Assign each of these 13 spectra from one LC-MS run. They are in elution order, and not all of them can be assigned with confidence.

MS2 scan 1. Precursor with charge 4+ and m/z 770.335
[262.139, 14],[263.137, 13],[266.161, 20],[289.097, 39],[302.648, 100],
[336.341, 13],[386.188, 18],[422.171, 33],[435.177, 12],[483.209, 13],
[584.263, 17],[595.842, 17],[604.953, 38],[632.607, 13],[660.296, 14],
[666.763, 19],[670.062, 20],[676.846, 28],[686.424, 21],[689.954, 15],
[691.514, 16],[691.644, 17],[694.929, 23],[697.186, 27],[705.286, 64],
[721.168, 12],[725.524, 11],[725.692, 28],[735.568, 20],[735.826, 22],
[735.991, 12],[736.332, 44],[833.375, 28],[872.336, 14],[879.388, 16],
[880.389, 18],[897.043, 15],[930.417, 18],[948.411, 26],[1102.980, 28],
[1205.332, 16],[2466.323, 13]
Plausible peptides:
- C[Carbamidomethyl]QTGC[Carbamidomethyl]HKPGVGHGTEPC[Carbamidomethyl]KHDKPADC[Carbamidomethyl]DK at M+2 [90%]
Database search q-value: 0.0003
Observed mass: 3077.311 Da (M+2 peak)
Residues whose order the peaks leave open: C1-Q2, T3-K7, P8-H12, G13-E15, P16-H19, P22-D24, D26-K27
Ions assigned: 705.286: y6 | 736.332: y12++ 13C | 289.097: b2 | 422.171: y3 | 1102.980: y20++ | 833.375: y7 | 948.411: y8 | 735.826: y12++ | 386.188: internal PC[Carbamidomethyl]K | 879.388: y15++ | 262.139: y2 | 872.336: b7 | 660.296: b12++

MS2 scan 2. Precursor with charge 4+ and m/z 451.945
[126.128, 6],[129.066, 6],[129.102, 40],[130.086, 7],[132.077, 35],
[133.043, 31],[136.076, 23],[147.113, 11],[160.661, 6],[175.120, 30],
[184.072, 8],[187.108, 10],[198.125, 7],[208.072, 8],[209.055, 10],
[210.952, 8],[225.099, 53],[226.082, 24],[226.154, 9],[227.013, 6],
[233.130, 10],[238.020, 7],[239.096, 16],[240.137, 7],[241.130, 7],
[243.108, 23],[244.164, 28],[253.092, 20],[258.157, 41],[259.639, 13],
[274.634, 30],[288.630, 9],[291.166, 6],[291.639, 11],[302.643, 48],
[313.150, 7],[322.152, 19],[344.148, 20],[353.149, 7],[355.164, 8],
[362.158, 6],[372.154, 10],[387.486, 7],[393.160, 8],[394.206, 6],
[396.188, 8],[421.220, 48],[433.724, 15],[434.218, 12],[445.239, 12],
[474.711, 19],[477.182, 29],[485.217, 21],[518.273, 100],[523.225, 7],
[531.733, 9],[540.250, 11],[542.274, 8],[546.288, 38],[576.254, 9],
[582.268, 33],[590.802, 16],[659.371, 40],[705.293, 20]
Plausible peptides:
- SHHDVEKDNC[Carbamidomethyl]PYM[Oxidation]R at M+1 [99%]
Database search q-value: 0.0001
Observed mass: 1803.751 Da (M+1 peak)
Residues whose order the peaks leave open: S1-H2, K7-D8
Ions assigned: 518.273: y4-CH4SO | 225.099: b2 | 421.220: y3-CH4SO | 258.157: y2-CH4SO | 582.268: y4 | 133.043: Imm-C(cam) | 175.120: y1 | 477.182: b4 | 243.108: y3++ | 136.076: Imm-Y | 485.217: y3 | 705.293: b6 | 344.148: b3-H2O | 322.152: y2 | 474.711: b8++ | 239.096: b4++ | 259.639: y4-CH4SO++ | 291.639: y4++ | 531.733: b9++ | 576.254: b5 | 288.630: b5++ | 523.225: b9-NH3++ | 353.149: b6++ | 362.158: b3

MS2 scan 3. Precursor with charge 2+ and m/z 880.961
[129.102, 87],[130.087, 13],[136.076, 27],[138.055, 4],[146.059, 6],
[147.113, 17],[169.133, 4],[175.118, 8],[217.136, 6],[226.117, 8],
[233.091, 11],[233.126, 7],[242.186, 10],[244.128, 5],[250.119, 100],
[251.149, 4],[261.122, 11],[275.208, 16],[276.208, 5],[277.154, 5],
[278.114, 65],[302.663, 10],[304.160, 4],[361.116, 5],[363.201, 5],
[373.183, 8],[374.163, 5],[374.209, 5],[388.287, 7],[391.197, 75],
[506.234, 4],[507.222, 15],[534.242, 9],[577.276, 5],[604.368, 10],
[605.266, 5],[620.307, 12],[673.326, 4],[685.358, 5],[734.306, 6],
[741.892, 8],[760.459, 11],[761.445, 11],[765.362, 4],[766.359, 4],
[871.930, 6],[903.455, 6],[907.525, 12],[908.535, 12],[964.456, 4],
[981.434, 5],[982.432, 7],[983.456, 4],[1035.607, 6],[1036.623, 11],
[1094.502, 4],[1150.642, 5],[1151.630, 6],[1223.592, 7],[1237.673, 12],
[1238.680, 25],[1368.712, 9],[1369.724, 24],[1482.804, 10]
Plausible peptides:
- NYLMSDKFGVSELKK at M+2 [99%]
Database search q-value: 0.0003
Observed mass: 1759.907 Da (M+2 peak)
Residues whose order the peaks leave open: N1-Y2, G9-V10, S11-E12
Ions assigned: 250.119: a2 | 129.102: y1-H2O | 391.197: b3 | 278.114: b2 | 136.076: Imm-Y | 1238.680: y11 13C | 1369.724: y12 13C | 147.113: y1 | 275.208: y2 | 130.087: y1-NH3 | 908.535: y8 13C | 907.525: y8 | 1237.673: y11 | 760.459: y7 | 242.186: internal LK | 604.368: y5 | 1368.712: y12 | 373.183: b3-H2O | 388.287: y3 | 982.432: b8-NH3 | 1035.607: y9 | 363.201: a3 | 1150.642: y10 | 244.128: internal DK | 277.154: internal YL | 981.434: b8-H2O

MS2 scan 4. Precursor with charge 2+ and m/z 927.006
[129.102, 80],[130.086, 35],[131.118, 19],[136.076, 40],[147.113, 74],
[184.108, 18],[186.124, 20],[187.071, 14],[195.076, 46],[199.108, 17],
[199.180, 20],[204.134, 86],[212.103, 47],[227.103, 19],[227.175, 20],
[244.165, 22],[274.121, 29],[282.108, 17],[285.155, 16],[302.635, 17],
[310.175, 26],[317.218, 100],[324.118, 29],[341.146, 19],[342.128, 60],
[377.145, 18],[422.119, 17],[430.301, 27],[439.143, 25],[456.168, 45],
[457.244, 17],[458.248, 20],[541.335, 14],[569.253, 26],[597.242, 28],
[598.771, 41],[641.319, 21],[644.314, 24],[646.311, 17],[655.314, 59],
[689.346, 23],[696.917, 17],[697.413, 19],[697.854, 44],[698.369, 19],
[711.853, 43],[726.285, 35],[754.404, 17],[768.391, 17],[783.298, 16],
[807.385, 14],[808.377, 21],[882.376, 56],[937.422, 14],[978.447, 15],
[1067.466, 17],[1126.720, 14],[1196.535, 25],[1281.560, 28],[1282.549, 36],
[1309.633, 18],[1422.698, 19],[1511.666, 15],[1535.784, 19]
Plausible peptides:
- LC[Carbamidomethyl]ADHEGVKADILILGK at M+1 [99%]
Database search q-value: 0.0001
Observed mass: 1851.997 Da (M+1 peak)
Residues whose order the peaks leave open: L1-C2, A3-D4, G7-V8, K9-D11
Ions assigned: 317.218: y3 | 204.134: y2 | 129.102: y1-H2O | 147.113: y1 | 655.314: b12++ | 882.376: b8 | 711.853: b13++ | 598.771: b11++ | 130.086: y1-NH3 | 726.285: b6 | 274.121: b2 | 597.242: b5 | 430.301: y4 | 569.253: a5 | 1196.535: b11 | 227.175: internal IL | 199.180: internal IL-CO | 186.124: y2-H2O | 1535.784: b14 | 697.413: y13++ 13C | 1422.698: b13 | 1309.633: b12 | 646.311: b12-H2O++ | 768.391: b14++ | 696.917: y13++ | 1126.720: y11 | 187.071: internal AD

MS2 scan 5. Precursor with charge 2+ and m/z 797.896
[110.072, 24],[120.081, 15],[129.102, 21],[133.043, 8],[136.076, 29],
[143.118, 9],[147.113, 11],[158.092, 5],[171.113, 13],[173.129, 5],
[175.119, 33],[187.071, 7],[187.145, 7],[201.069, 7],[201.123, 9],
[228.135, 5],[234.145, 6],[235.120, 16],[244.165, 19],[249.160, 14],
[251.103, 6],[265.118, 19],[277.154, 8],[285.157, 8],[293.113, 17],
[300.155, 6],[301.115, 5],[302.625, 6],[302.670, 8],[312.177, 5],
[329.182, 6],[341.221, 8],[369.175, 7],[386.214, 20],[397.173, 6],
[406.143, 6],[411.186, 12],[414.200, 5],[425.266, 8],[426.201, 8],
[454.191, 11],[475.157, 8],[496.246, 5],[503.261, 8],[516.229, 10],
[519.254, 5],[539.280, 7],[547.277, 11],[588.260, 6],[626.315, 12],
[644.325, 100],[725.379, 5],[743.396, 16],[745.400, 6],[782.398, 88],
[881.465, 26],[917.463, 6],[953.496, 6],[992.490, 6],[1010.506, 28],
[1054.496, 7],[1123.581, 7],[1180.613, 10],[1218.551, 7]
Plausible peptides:
- EYMSLQVVPPTDSK at M+1 [90%]
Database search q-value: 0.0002
Observed mass: 1593.777 Da (M+1 peak)
Residues whose order the peaks leave open: E1-Y2, M3-V7, P10-D12
Ions assigned: 644.325: y6 | 136.076: Imm-Y | 129.102: y1-H2O | 265.118: a2 | 293.113: b2 | 743.396: y7 | 411.186: internal PPTD | 626.315: y6-H2O | 547.277: y5 | 147.113: y1 | 341.221: internal LQV | 234.145: y2 | 953.496: y9-NH3 | 329.182: internal SLQ | 406.143: b3-H2O | 725.379: y7-H2O

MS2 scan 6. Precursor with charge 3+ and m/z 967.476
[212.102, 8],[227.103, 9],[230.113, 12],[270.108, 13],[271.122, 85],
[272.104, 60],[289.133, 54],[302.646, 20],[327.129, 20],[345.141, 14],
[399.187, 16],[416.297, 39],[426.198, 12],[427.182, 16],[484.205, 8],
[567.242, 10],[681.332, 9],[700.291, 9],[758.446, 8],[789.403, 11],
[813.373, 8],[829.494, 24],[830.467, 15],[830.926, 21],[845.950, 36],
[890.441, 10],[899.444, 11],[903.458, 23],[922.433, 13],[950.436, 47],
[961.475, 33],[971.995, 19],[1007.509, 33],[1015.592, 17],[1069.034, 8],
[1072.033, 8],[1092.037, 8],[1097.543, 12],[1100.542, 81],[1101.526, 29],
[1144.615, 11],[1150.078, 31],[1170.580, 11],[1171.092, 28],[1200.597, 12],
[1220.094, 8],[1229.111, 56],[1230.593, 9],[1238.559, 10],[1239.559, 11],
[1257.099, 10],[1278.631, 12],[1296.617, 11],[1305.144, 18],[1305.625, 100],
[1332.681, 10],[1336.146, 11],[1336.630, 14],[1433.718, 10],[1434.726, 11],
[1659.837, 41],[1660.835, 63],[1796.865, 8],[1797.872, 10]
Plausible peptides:
- C[Carbamidomethyl]KPGDFGPELHPETGMESVAN[Deamidated]IDKLR at M+2 [55%]
- C[Carbamidomethyl]KPGDFGPELHPETGMESVANIDKLR at M+3 [35%]
Observed mass: 2899.406 Da (M+2 peak)
Ions assigned, taking the likeliest candidate: 1305.625: y24++ | 271.122: b2-H2O | 1660.835: y15 | 272.104: b2-NH3 | 289.133: b2 | 416.297: y3 | 1171.092: y21++ | 830.467: y7 | 270.108: internal PGD | 1097.543: y20++ | 1296.617: y24-H2O++ | 899.444: y16++ | 1239.559: b11 13C | 1434.726: y13 | 1257.099: y23++ | 1238.559: b11 | 890.441: y16-H2O++ | 1797.872: y16 | 227.103: internal PE | 1220.094: y22-NH3++ | 1069.034: y19++

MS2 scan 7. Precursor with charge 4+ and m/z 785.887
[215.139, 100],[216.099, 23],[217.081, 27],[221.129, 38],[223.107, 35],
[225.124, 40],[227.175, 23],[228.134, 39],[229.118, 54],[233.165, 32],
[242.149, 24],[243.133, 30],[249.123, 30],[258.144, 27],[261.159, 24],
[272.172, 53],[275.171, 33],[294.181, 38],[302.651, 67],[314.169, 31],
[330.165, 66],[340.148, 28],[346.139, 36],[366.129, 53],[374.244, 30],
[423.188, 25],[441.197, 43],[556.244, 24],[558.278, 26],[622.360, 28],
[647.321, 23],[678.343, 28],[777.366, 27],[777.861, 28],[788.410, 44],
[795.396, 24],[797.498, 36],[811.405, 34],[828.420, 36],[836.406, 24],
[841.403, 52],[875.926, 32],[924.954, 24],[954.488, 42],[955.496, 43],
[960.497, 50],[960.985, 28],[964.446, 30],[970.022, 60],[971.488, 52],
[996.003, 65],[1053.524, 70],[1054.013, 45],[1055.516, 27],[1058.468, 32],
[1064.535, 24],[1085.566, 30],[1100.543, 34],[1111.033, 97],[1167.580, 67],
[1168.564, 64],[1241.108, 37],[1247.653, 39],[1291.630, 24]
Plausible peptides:
- TVELDTFLDDAAVQHREVEGYESQLFK at M+1 [99%]
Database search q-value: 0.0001
Observed mass: 3139.519 Da (M+1 peak)
Residues whose order the peaks leave open: T1-E3, L4-D5, V13-Q14, H15-V18, G20-E22, S23-L25, F26-K27
Ions assigned: 1111.033: y19++ | 1053.524: y18++ | 1167.580: y20++ | 330.165: b3 | 996.003: y17++ | 971.488: y8 | 960.497: y16++ | 294.181: y2 | 1241.108: y21++ | 811.405: y13++ | 1100.543: y9 | 622.360: y5 | 558.278: b5 | 924.954: y15++ | 242.149: internal AAV | 1291.630: b12

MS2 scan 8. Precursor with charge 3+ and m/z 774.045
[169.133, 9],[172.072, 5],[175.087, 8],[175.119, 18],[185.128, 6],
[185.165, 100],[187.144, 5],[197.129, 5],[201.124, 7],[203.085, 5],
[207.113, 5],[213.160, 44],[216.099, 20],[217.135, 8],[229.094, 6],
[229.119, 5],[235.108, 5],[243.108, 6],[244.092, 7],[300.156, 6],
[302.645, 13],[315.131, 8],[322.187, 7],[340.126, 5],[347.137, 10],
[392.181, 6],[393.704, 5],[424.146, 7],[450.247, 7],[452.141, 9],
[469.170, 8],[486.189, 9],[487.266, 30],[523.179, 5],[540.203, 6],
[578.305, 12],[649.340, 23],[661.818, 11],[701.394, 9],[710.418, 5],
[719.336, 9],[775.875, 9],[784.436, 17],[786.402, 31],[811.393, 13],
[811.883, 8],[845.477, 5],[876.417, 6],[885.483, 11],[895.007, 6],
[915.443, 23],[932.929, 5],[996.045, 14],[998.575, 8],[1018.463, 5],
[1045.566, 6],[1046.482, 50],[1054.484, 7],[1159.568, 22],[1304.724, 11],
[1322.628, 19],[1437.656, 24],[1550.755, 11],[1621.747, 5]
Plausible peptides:
- VIAGNNEALDYIMEHAQQFR at M+1 [98%]
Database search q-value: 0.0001
Observed mass: 2319.113 Da (M+1 peak)
Residues whose order the peaks leave open: V1-I2, G4-N5, N6-E7
Ions assigned: 185.165: a2 | 1046.482: y8 | 213.160: b2 | 786.402: y6 | 1437.656: y11 | 915.443: y7 | 649.340: y5 | 1159.568: y9 | 216.099: internal NE-CO | 1322.628: y10 | 175.119: y1 | 811.393: y13++ | 578.305: y4 | 661.818: y10++ | 775.875: y12++ | 719.336: y11++ | 315.131: internal NEA | 244.092: internal NE | 450.247: y3 | 322.187: y2 | 201.124: internal LD-CO | 229.094: internal NN | 300.156: internal ALD | 392.181: internal LDY | 243.108: internal AGN | 185.128: internal IA | 393.704: y6++ | 172.072: internal GN | 1018.463: y17++ | 932.929: y15++ | 229.119: internal LD

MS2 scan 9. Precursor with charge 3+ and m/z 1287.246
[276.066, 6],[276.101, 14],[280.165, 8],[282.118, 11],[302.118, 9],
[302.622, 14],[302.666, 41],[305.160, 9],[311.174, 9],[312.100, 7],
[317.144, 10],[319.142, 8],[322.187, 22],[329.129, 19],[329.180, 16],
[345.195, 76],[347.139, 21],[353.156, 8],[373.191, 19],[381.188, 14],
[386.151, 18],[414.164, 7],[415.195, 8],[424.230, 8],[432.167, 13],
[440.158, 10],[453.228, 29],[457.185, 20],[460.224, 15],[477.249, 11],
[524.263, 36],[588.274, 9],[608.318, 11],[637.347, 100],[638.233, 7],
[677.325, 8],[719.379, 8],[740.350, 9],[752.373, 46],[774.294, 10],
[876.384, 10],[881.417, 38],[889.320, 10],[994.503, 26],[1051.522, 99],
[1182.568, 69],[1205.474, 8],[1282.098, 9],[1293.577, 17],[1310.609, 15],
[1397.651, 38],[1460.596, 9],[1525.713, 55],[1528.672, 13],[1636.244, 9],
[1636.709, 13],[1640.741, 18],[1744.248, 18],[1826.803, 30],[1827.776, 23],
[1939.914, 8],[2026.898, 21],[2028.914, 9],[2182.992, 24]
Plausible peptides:
- MGAISQTDC[Carbamidomethyl]N[Deamidated]FAGSHVGVSIGEDGASQMGLEDLAMFR [75%]
- MGAISQTDC[Carbamidomethyl]NFAGSHVGVSIGEDGASQMGLEDLAMFR at M+1 [10%]
Observed mass: 3858.716 Da
Ions assigned, taking the likeliest candidate: 637.347: y5 | 1051.522: y9 | 345.195: a4 | 1182.568: y10 | 1525.713: y14 | 752.373: y6 | 1397.651: y12 | 881.417: y7 | 524.263: y4 | 1826.803: y17 | 453.228: y3 | 994.503: y8 | 2182.992: y21 | 1827.776: y35-NH3++ | 322.187: y2 | 347.139: internal SQM | 2026.898: y19 | 329.129: internal SQM-H2O | 373.191: b4 | 1640.741: y15 | 1744.248: y33++ | 1293.577: y11-NH3 | 329.180: internal ISQ | 460.224: b5 | 1310.609: y11 | 381.188: internal GSHV | 1636.709: y31++ | 1528.672: y29++ | 282.118: internal GSH | 317.144: internal SQT | 876.384: y16-H2O++ | 1282.098: y25++ | 305.160: y2-NH3 | 588.274: b6 | 353.156: internal AGSH | 1939.914: y18 | 276.066: internal DC[Carbamidomethyl]

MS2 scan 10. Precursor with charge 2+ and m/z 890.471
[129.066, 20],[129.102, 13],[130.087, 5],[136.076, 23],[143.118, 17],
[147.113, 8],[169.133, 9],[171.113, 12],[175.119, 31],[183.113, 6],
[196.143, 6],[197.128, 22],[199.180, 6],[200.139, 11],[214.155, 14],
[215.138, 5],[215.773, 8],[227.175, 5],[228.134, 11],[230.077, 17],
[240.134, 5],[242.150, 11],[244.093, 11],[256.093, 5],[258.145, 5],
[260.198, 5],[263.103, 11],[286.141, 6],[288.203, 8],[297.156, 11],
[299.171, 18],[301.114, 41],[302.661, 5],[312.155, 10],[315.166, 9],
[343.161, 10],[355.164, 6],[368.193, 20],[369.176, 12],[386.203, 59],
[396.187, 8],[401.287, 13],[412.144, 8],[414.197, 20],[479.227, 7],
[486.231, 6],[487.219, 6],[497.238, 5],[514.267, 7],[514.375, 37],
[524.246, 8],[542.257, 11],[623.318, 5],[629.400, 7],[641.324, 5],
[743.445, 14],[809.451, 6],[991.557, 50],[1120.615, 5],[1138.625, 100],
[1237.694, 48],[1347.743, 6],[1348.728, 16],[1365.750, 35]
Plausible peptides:
- AGDGIQVFTFNDILIR at M+1 [90%]
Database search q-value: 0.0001
Observed mass: 1778.927 Da (M+1 peak)
Residues whose order the peaks leave open: A1-G2, T9-F10
Ions assigned: 1138.625: y9 | 386.203: a5 | 991.557: y8 | 1237.694: y10 | 301.114: b4 | 514.375: y4 | 1365.750: y11 | 175.119: y1 | 129.066: b2 | 414.197: b5 | 299.171: internal GIQ | 143.118: internal GI-CO | 230.077: internal ND | 1348.728: y11-NH3 | 214.155: internal IQ-CO | 743.445: y6 | 401.287: y3 | 171.113: internal GI | 242.150: internal IQ | 244.093: b3 | 200.139: internal QV-CO | 542.257: b6 | 228.134: internal QV | 343.161: internal NDI | 288.203: y2 | 524.246: b6-H2O | 396.187: b5-H2O | 629.400: y5 | 286.141: internal DGI | 1347.743: y11-H2O | 199.180: internal IL-CO | 641.324: b7 | 227.175: internal IL | 1120.615: y9-H2O | 623.318: b7-H2O

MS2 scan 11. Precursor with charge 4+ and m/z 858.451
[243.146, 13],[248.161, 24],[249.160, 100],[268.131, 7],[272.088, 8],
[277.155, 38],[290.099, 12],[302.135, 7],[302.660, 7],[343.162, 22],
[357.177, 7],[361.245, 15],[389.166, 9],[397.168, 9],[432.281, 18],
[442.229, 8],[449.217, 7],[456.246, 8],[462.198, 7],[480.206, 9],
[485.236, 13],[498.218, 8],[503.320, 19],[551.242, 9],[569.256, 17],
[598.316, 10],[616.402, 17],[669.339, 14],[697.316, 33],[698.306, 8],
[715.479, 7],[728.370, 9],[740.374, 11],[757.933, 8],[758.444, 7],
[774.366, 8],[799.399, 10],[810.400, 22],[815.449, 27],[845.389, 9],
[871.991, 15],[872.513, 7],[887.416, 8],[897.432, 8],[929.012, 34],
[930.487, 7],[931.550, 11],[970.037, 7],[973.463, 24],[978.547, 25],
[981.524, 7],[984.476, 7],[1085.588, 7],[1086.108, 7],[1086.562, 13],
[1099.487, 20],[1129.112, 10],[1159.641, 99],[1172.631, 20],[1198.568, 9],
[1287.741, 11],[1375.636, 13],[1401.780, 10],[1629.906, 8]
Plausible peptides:
- YLPDPSTAQLSSDVVNIDLNKPMSEVLAALTK at M+1 [99%]
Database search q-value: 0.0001
Observed mass: 3429.775 Da (M+1 peak)
Residues whose order the peaks leave open: Y1-L2, P3-T7, A8-Q9, P22-M23, S24-E25, T31-K32
Ions assigned: 249.160: a2 | 1159.641: y11 | 277.155: b2 | 929.012: y17++ | 815.449: y15++ | 978.547: y18++ | 973.463: b9 | 248.161: y2 | 343.162: internal NID | 1172.631: y22++ | 503.320: y5 | 432.281: y4 | 569.256: internal PDPSTA | 616.402: y6 | 361.245: y3 | 871.991: y16++ | 1086.562: b10 | 485.236: internal PSTAQ | 243.146: internal NK | 1375.636: b13 | 290.099: internal SSD | 931.550: y9 | 1287.741: y12 | 1401.780: y13 | 1129.112: y21++ | 389.166: internal SSDV | 498.218: internal PDPST | 442.229: internal VNID | 456.246: internal NIDL | 757.933: y14++ | 774.366: b7 | 1629.906: y15 | 272.088: internal SSD-H2O | 302.135: internal SDV | 715.479: y7 | 357.177: internal PSTA | 1085.588: y20++ | 970.037: y18-NH3++

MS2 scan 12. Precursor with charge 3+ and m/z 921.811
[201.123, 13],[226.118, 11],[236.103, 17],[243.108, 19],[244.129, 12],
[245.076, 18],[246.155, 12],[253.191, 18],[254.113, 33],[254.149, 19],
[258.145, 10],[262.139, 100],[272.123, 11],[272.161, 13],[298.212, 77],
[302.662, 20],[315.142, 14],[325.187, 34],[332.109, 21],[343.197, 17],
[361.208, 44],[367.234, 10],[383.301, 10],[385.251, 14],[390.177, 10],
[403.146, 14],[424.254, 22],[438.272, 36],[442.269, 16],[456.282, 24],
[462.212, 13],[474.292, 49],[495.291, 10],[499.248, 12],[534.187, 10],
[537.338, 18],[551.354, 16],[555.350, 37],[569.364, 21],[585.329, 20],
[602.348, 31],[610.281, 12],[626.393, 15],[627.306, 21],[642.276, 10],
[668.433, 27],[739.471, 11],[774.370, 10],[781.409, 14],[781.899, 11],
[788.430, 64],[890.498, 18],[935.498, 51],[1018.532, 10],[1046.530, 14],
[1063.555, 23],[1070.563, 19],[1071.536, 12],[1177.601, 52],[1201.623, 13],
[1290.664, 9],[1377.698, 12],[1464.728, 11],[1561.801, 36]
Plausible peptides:
- LALLSAVASDEMPSSLNQFWQLVDK at M+1 [99%]
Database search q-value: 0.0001
Observed mass: 2762.411 Da (M+1 peak)
Residues whose order the peaks leave open: L1-L3, L4-A6, S9-E11, P13-L16, D24-K25
Ions assigned: 262.139: y2 | 298.212: b3 | 788.430: y6 | 1177.601: y9 | 935.498: y7 | 474.292: y4 | 361.208: y3 | 1561.801: y13 | 254.113: internal PSS-H2O | 602.348: y5 | 668.433: b7 | 456.282: y4-H2O | 1063.555: y8 | 569.364: b6 | 627.306: internal PSSLNQ | 332.109: internal SDE | 585.329: y5-NH3 | 254.149: internal LSA-H2O | 243.108: internal NQ | 1070.563: b11 | 245.076: internal DE | 343.197: y3-H2O | 551.354: b6-H2O | 781.409: y13++ | 403.146: internal ASDE | 1046.530: y8-NH3 | 272.161: internal LSA | 201.123: internal LS | 1201.623: b12 | 462.212: internal QFW | 499.248: internal PSSLN | 244.129: y2-H2O | 739.471: b8 | 272.123: internal PSS | 258.145: internal SAV | 390.177: internal NQF

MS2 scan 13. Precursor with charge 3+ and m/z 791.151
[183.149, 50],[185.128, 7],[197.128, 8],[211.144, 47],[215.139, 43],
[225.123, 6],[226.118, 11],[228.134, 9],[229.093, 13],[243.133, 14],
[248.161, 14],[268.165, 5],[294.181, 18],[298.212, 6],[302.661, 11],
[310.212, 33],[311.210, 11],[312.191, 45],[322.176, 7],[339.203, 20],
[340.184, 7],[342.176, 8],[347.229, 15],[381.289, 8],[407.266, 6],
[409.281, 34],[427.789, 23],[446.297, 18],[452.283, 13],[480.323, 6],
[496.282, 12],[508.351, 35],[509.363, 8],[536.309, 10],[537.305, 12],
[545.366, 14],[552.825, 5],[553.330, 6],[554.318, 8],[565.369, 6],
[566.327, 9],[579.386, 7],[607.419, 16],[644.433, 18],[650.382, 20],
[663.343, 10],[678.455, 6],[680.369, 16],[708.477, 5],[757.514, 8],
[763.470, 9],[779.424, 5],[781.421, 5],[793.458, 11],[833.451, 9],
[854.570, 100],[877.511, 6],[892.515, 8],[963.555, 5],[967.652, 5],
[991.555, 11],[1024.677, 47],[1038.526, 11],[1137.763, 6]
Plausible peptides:
- ELPITPGALINNLGIPLVVVVTK at M+1 [98%]
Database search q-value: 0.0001
Observed mass: 2370.431 Da (M+1 peak)
Residues whose order the peaks leave open: E1-L2, I4-T5, P6-A8, I10-N12, T22-K23
Ions assigned: 854.570: y8 | 183.149: internal LP-CO | 211.144: internal LP | 1024.677: y10 | 312.191: a3 | 215.139: a2 | 508.351: internal PLVVV | 409.281: internal PLVV | 310.212: internal PLV | 427.789: y8++ | 339.203: internal PGAL | 446.297: y4 | 644.433: y6 | 607.419: internal PLVVVV | 347.229: y3 | 545.366: y5 | 243.133: b2 | 248.161: y2 | 452.283: internal PGALI | 229.093: internal NN | 537.305: internal PITPGA | 226.118: internal PGA | 536.309: b5-H2O | 228.134: internal IN | 566.327: internal PGALIN | 554.318: b5 | 342.176: internal INN | 892.515: b9 | 757.514: y7 | 185.128: internal AL | 322.176: b3-H2O | 340.184: b3 | 1137.763: y11 | 298.212: internal ALI | 225.123: b2-H2O | 967.652: y9 | 779.424: b8 | 268.165: internal GIP

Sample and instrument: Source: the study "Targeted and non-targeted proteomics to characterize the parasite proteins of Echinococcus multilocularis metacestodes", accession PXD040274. Sample organism: Echinococcus multilocularis. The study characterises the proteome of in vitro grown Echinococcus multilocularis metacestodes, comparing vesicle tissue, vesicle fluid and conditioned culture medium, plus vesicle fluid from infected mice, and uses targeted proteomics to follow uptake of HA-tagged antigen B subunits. Sample conditions: material: metacestode vesicle tissue; method: nanoLC C18, Q Exactive, data-dependent label-free. Digest: trypsin. Fragmentation mode: HCD.